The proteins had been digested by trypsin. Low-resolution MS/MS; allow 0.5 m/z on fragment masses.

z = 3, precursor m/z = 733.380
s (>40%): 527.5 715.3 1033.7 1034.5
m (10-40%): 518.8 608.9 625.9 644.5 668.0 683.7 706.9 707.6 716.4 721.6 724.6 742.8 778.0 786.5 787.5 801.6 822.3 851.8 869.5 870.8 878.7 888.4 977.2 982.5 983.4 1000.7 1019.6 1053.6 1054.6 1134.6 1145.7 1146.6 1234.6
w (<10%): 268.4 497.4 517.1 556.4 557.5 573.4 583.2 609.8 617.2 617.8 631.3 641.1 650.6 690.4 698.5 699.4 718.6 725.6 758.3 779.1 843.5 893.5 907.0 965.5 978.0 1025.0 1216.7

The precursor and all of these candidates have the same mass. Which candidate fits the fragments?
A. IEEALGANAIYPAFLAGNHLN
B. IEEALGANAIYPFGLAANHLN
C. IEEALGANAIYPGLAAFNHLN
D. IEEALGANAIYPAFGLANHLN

IEEALGANAIYPGLAAFNHLN, labeled C.

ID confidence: 0.99
Marked peaks: 497.4 y4; 527.5 y10^2; 556.4 b5; 573.4 b11^2; 608.9 y11^2; 644.5 y5; 650.6 b13^2; 706.9 b14^2; 715.3 y6; 716.4 y6 13C; 742.8 b15^2; 758.3 y14^2; 778.0 b16^2; 786.5 y7; 822.3 y16^2; 851.8 b17^2; 869.5 b9; 878.7 y17^2; 977.2 b19^2; 982.5 b10; 983.4 b10 13C; 1033.7 b20^2; 1053.6 y10; 1054.6 y10 13C; 1145.7 b11; 1146.6 b11 13C; 1216.7 y11